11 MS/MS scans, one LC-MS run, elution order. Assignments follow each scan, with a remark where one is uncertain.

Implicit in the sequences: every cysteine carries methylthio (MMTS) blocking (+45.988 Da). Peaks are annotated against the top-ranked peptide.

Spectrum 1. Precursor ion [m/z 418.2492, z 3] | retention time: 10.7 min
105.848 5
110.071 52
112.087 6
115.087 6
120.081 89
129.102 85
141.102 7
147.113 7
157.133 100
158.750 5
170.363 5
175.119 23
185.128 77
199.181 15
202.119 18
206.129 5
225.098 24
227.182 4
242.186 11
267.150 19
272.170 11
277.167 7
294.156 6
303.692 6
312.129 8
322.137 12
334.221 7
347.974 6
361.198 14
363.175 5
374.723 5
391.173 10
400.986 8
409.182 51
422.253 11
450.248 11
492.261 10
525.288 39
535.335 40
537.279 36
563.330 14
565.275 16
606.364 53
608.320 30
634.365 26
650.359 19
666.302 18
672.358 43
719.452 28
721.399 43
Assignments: [(110.071, "immonium H"), (112.087, "immonium R-NH3"), (157.133, "a2"), (175.119, "y1"), (185.128, "b2"), (361.198, "b7^2"), (422.253, "a4"), (450.248, "b4"), (525.288, "y9-NH3^2"), (537.279, "b5"), (650.359, "b6"), (721.399, "b7")]
Sequence: ALQHSLAKVQR with an M+2 precursor (confidence 85%)
Elemental formula: C54H95N19O15
Theoretical neutral mass: 1249.7255 Da
Cleavages seen: 6 of 10
From protein: Perilipin (EOD39_15891, A0A444V758)
Measured neutral mass: 1251.726 Da (M+2 peak)
Order taken from the database: A1-L2, Q3-H4, K8-Q10

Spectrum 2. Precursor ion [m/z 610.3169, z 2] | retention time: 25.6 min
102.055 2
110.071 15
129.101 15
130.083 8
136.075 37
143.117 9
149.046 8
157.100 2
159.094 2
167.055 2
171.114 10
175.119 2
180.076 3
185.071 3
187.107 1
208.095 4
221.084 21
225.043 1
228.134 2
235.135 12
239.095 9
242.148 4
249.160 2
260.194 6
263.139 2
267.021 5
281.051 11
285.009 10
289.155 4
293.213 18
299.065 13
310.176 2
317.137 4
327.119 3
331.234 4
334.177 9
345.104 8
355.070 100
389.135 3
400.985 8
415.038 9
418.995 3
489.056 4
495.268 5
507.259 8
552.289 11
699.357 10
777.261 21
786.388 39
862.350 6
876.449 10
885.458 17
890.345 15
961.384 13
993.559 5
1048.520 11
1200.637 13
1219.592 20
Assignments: [(110.071, "immonium H"), (129.101, "y1-H2O"), (136.075, "immonium Y"), (143.117, "a2"), (171.114, "b2"), (187.107, "y2-NH3"), (334.177, "b3"), (495.268, "y5"), (552.289, "y6"), (699.357, "y7"), (786.388, "y8"), (885.458, "y9"), (1048.520, "y10")]
Sequence: VAYVSFGPHGGK with an M+1 precursor (confidence 99%)
Elemental formula: C57H83N15O15
Theoretical neutral mass: 1217.6193 Da
Cleavages seen: 6 of 11
From protein: Large ribosomal subunit protein eL14 (EOD39_2578, A0A444U046)
Measured neutral mass: 1218.619 Da (M+1 peak)
Order taken from the database: V1-A2, P8-K12

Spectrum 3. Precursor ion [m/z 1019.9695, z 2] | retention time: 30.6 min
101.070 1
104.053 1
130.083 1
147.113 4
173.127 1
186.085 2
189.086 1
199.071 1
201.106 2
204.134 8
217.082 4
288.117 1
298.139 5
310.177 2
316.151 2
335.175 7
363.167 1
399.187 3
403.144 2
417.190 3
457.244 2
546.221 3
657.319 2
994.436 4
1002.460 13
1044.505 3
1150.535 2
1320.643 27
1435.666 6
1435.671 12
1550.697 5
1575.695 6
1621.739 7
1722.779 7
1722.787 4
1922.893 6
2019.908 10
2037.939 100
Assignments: [(101.070, "immonium Q"), (104.053, "immonium M"), (147.113, "y1"), (189.086, "a2"), (199.071, "b2-H2O"), (204.134, "y2"), (217.082, "b2"), (288.117, "int TAD"), (298.139, "b3-H2O"), (316.151, "b3"), (335.175, "y3"), (399.187, "b4-H2O"), (403.144, "int TADN[Deamidated]"), (994.436, "y9"), (1044.505, "b10"), (1150.535, "y10"), (1320.643, "y12"), (1435.666, "y13"), (1550.697, "y14"), (1575.695, "b15"), (1621.739, "y15"), (1722.779, "y16"), (1922.893, "y18")]
Sequence: DTVTADN[Deamidated]GIRPSSMEQMGK with an M+1 precursor (confidence 90%)
Elemental formula: C81H136N24O33S2
Theoretical neutral mass: 2036.9143 Da
Cleavages seen: 13 of 18
Measured neutral mass: 2037.924 Da (M+1 peak)
Order taken from the database: G8-I9, P11-E15

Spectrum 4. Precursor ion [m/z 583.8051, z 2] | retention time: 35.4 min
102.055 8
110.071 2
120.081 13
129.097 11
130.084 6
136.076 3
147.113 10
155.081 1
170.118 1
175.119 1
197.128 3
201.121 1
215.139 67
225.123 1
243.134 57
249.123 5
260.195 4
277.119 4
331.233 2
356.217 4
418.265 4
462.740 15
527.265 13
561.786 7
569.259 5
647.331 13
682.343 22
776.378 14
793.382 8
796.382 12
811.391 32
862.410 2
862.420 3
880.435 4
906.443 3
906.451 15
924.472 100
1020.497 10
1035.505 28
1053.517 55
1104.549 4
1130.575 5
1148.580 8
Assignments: none made
Sequence: not identified
Measured neutral mass: 1165.596 Da

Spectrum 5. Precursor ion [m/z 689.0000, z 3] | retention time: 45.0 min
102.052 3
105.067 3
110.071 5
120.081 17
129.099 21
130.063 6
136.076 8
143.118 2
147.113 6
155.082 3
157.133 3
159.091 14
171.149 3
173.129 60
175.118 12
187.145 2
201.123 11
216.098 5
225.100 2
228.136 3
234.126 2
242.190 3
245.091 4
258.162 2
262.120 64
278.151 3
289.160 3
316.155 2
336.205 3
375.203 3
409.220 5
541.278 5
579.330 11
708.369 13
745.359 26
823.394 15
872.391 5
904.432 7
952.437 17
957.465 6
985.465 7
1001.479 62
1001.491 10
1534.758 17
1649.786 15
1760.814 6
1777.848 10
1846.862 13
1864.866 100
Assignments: [(136.076, "immonium Y"), (173.129, "a2"), (175.118, "y1"), (201.123, "b2"), (216.098, "int SQ"), (409.220, "y3"), (579.330, "y5"), (708.369, "y6"), (823.394, "y7"), (872.391, "b8"), (952.437, "y8"), (957.465, "a9"), (985.465, "b9"), (1649.786, "y14"), (1760.814, "y15-NH3"), (1777.848, "y15"), (1846.862, "y16-H2O"), (1864.866, "y16")]
Sequence: SISQDYGVLKEDEGIAYR with a sodium ion in place of a proton (+21.982 Da); the site is not settled (confidence 90%)
Measured neutral mass: 2063.978 Da

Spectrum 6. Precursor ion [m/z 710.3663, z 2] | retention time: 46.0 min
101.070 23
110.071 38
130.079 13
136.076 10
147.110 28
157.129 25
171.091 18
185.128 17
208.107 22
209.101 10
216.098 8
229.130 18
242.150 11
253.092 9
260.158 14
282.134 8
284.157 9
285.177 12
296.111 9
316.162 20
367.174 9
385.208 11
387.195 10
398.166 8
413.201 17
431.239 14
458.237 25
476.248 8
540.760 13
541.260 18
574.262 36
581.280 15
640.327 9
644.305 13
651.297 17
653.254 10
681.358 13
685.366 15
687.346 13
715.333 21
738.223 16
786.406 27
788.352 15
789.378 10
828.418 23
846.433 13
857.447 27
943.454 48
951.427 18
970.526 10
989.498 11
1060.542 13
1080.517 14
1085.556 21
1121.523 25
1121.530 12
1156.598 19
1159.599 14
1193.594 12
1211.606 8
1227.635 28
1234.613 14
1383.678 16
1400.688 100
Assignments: [(101.070, "immonium Q"), (110.071, "immonium H"), (136.076, "immonium Y"), (147.110, "y1"), (185.128, "b2"), (296.111, "y2"), (651.297, "y6"), (788.352, "y7"), (951.427, "y8"), (1121.523, "y10"), (1234.613, "y11")]
Sequence: ALIGLYHGQVACK with an M+1 precursor (confidence 99%)
Elemental formula: C63H103N17O16S2
Theoretical neutral mass: 1417.7210 Da
Cleavages seen: 7 of 12
Measured neutral mass: 1418.718 Da (M+1 peak)
Order taken from the database: A1-L2, G4-L5, G8-A11

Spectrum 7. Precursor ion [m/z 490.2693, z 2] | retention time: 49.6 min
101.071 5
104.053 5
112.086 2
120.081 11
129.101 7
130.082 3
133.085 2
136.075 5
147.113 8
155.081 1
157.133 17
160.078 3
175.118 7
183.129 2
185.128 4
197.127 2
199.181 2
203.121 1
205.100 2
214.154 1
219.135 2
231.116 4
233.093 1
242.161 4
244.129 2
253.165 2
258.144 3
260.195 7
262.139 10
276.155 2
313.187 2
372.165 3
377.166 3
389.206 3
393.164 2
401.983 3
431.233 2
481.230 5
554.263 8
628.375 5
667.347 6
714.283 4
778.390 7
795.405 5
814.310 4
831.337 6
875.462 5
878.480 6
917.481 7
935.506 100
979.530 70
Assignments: [(101.071, "immonium Q"), (104.053, "immonium M"), (120.081, "immonium F"), (129.101, "y1-H2O"), (147.113, "y1"), (157.133, "a2"), (185.128, "b2"), (258.144, "y2-H2O"), (276.155, "y2"), (313.187, "b3"), (554.263, "y4"), (667.347, "y5"), (795.405, "y6"), (979.530, "precursor")]
Sequence: ALQIFMEK (confidence 85%)
Elemental formula: C45H74N10O12S
Theoretical neutral mass: 978.5208 Da
Cleavages seen: 5 of 7
Measured neutral mass: 978.524 Da
Specificity: one end was not made by the enzyme
Order taken from the database: A1-L2, F5-M6

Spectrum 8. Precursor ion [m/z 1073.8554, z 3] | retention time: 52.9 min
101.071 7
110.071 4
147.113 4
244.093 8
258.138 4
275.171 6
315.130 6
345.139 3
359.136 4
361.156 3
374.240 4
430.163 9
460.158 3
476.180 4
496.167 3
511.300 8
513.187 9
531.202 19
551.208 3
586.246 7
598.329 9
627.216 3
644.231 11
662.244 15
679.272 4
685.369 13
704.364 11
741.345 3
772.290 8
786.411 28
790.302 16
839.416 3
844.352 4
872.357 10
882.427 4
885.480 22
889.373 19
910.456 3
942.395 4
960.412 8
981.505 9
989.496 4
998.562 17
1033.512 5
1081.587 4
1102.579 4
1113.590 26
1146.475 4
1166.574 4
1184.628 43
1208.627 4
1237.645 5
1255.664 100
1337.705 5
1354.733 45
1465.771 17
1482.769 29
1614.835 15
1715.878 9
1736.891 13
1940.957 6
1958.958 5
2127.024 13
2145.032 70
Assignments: [(110.071, "immonium H"), (147.113, "y1"), (704.364, "y6"), (989.496, "y9"), (1102.579, "y10"), (1736.891, "y16")]
Sequence: TAVIDHHNYDISDPGEHTLIVADPESLMK with an M+2 precursor (confidence 60%)
Measured neutral mass: 3218.544 Da (M+2 peak)

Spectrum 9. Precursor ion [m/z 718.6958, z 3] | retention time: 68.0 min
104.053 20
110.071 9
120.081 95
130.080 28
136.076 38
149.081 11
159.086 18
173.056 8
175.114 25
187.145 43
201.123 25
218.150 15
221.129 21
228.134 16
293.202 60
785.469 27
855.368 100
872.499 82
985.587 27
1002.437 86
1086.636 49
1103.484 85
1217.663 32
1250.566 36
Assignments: [(104.053, "immonium M"), (110.071, "immonium H"), (120.081, "immonium F"), (187.145, "y3^2"), (201.123, "int IS"), (785.469, "y7"), (872.499, "y8"), (985.587, "y9"), (1086.636, "y10"), (1217.663, "y11")]
Sequence: TTM[Oxidation]TNEQLMTISAGFHLLK with an M+2 precursor (confidence 50%) or TTM[Oxidation]TN[Deamidated]EQLMTISAGFHLLK with an M+1 precursor (confidence 30%) or TTM[Oxidation]TNEQ[Deamidated]LMTISAGFHLLK with an M+1 precursor (confidence 10%)
The 1 Da shift has two readings: isotope or deamidation.
From protein: Serum albumin 2 (EOD39_11471, A0A662YVA5)
Measured neutral mass: 2153.066 Da (M+2 peak)

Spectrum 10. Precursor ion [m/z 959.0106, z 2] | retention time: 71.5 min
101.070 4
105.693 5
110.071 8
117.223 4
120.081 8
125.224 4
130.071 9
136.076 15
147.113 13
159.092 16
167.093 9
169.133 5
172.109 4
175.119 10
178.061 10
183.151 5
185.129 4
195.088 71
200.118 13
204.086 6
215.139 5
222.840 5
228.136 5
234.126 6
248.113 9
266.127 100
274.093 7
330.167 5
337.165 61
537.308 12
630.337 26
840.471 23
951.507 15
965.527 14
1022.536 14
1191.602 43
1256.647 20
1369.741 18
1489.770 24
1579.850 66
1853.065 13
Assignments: [(110.071, "immonium H"), (136.076, "immonium Y"), (147.113, "y1"), (159.092, "immonium W"), (167.093, "a2"), (195.088, "b2"), (248.113, "b3-H2O"), (266.127, "b3"), (337.165, "b4"), (537.308, "y5"), (951.507, "y8"), (965.527, "b10"), (1022.536, "y9"), (1256.647, "y11"), (1369.741, "y12"), (1489.770, "b15-H2O"), (1579.850, "y14")]
Sequence: GHAAPILYAAWVEAGYVK with an M+1 precursor (confidence 99%)
Elemental formula: C92H134N22O23
Theoretical neutral mass: 1914.9992 Da
Cleavages seen: 9 of 17
From protein: Transketolase (EOD39_15017, A0A444UE56)
Measured neutral mass: 1916.007 Da (M+1 peak)
Order taken from the database: G1-H2, P5-I6, Y8-A9, W11-E13, A14-V17

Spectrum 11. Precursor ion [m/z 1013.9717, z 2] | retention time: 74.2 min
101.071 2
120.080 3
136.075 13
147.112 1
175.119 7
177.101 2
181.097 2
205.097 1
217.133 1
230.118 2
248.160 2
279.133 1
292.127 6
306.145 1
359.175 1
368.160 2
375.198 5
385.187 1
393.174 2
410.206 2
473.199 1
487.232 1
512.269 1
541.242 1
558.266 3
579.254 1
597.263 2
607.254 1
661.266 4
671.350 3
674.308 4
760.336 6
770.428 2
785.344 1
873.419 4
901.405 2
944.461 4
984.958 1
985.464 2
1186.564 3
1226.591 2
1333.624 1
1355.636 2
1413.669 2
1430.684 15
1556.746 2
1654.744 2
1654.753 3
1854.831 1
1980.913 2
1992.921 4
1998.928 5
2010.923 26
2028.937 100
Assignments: [(101.071, "immonium Q"), (120.080, "immonium F"), (136.075, "immonium Y"), (147.112, "y1"), (177.101, "a2"), (205.097, "b2"), (248.160, "y2"), (368.160, "b3"), (393.174, "int YQT"), (487.232, "int PFNQ"), (512.269, "y4"), (558.266, "int PFNQA"), (579.254, "b5-H2O"), (597.263, "b5"), (661.266, "y5"), (671.350, "int PFNQAI"), (760.336, "y6"), (873.419, "y7"), (944.461, "y8"), (985.464, "y16^2"), (1186.564, "y10"), (1333.624, "y11"), (1413.669, "y12-NH3"), (1430.684, "y12")]
Sequence: GFYQTPFNQAIVCTYTK (confidence 99%)
Elemental formula: C93H135N21O26S2
Theoretical neutral mass: 2025.9329 Da
Cleavages seen: 13 of 16
From protein: Zona pellucida sperm-binding protein 3-like (ZP3, A0AAD8CFS7)
Measured neutral mass: 2025.929 Da
Order taken from the database: Q4-T5, N8-Q9, T14-Y15

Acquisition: The sample material stems from Acipenser baerii. The protease used was trypsin. Run on Orbitrap Exploris 480.